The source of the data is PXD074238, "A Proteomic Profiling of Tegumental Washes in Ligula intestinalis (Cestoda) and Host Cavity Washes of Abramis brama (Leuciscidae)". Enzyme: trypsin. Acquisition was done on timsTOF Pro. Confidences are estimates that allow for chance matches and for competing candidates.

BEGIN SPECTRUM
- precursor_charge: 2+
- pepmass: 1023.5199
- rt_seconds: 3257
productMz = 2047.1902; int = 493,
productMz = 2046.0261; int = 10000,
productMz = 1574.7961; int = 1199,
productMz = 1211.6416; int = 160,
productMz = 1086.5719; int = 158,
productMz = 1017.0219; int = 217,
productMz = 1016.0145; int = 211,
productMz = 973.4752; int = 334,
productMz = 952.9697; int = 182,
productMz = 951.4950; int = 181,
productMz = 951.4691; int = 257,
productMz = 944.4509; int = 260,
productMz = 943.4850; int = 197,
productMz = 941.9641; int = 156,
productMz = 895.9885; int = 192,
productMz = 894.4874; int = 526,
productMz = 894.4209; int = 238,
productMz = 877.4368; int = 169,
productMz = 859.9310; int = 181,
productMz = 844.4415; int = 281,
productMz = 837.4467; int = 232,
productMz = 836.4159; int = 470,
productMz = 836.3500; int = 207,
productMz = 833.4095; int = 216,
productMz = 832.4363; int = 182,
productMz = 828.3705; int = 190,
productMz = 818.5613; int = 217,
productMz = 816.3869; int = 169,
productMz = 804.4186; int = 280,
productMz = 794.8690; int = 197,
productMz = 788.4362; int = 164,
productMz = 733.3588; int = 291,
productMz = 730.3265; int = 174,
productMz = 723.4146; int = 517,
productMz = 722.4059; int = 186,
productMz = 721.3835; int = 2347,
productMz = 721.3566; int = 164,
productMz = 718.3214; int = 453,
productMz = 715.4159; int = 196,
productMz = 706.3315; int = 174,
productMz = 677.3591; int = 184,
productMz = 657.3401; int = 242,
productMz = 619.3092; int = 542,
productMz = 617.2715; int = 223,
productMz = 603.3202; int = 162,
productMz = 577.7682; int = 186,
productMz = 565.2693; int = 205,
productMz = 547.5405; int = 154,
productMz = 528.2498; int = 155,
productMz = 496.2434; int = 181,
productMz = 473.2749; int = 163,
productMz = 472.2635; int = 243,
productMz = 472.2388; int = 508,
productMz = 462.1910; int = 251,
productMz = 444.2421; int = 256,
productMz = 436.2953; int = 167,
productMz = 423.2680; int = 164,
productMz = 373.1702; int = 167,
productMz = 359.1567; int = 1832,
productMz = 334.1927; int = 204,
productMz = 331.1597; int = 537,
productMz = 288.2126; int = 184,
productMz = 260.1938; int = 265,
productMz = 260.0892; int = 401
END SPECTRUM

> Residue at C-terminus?
Lysine, i.e. K.

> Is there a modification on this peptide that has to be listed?
The answer is no.

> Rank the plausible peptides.
GSDVIFNVQLHDPSNYLK, almost certain, 99%

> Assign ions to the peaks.
b(3) 260.0892, y(2) 260.1938, a(4) 331.1597, b(4) 359.1567, y(3) 423.2680, b(5) 472.2388, b(6) 619.3092, y(11)++ 657.3401, y(6) 721.3835, b(7) 733.3588, b(8) 832.4363, y(7) 836.4159, y(14)++ 844.4415, b(17)-NH3++ 941.9641, y(16)++ 951.4950, y(8) 973.4752, y(9) 1086.5719, y(13) 1574.7961, parent 2046.0261

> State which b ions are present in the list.
b3, b4, b5, b6, b7 and b8.

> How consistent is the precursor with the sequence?
The error is +1.7 ppm relative to the theoretical m/z of 1023.5182.

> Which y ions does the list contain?
y2, y3, y6, y7, y8, y9, y11, y13, y14 and y16.

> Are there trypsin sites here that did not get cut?
No missed cleavages.